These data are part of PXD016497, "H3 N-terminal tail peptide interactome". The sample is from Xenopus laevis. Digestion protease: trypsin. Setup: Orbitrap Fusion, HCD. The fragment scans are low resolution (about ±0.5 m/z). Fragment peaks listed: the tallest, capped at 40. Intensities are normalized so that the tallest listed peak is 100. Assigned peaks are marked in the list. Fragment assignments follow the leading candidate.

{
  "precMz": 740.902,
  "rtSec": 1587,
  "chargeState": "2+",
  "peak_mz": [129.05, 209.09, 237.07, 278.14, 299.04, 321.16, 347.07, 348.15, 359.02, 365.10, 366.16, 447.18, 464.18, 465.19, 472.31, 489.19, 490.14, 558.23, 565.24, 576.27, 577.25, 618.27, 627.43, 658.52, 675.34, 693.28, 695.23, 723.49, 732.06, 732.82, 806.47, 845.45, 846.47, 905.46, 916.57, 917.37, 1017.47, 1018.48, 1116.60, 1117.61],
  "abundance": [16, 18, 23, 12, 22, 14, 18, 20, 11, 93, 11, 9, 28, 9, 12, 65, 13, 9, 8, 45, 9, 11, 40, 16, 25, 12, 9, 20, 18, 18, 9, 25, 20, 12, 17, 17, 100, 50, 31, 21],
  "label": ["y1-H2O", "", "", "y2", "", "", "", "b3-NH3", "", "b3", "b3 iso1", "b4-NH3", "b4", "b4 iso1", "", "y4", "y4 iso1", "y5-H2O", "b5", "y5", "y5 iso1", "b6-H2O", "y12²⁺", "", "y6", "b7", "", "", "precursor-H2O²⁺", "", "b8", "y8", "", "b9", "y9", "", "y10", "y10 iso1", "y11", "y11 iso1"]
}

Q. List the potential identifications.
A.
* LNHVTAGLVSPNMK (0.99)

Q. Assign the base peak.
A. m/z 1017.47 is y10: the last 10 residues (TAGLVSPNMK), charge 1+.

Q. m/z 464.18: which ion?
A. m/z 464.18 is labelled b4, which refers to the first 4 residues (LNHV), charge 1+.

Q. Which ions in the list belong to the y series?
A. y2, y4, y5, y6, y8, y9, y10, y11 and y12.